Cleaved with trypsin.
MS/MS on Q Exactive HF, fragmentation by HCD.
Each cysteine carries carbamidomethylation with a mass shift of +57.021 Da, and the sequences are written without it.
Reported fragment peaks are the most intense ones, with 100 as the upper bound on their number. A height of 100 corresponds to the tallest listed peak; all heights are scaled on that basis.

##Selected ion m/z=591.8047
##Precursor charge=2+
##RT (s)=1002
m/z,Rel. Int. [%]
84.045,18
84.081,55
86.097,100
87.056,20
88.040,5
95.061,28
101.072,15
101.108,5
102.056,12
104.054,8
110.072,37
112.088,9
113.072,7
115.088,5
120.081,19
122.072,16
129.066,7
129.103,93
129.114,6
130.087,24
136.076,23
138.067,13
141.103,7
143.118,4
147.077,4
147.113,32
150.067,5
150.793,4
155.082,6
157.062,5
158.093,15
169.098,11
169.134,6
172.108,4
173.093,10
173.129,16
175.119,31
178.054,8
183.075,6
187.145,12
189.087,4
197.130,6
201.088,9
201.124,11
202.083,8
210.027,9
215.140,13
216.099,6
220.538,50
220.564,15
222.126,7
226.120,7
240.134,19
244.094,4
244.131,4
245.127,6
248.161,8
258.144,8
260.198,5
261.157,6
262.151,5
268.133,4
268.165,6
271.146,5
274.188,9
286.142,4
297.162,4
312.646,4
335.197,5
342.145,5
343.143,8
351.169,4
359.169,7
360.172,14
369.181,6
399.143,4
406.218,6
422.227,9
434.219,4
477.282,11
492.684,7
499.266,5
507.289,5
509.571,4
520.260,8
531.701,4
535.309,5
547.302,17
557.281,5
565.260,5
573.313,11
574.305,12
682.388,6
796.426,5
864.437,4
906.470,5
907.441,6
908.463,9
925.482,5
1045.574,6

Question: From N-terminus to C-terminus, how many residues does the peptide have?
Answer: It contains 10 residues.

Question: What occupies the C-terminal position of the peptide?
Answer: Lysine [K].

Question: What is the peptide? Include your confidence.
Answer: EKENFLSSTK
Estimated probability: 99%
Lower-ranked matches: none close

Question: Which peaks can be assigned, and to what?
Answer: imm. E-H2O 84.045; imm. K-NH3 84.081; imm. L/I 86.097; imm. N 87.056; imm. K 101.108; a1+ 102.056; imm. F 120.081; y1-H2O+ 129.103; y1-NH3+ 130.087; y1+ 147.113; b2-H2O+ 240.134; y2+ 248.161; b2+ 258.144; y3+ 335.197; b3-H2O+ 369.181; y4+ 422.227; y5+ 535.309; y6+ 682.388; y7+ 796.426; y8-H2O+ 907.441

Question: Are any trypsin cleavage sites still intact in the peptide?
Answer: Missed after K2; count 1.

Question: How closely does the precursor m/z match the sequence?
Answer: The deviation from the calculated m/z of 591.8037 is +1.7 ppm.

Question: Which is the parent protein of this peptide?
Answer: HECT-type E3 ubiquitin transferase (PF3D7_0826100, Q8IB94), residues 7406 to 7415.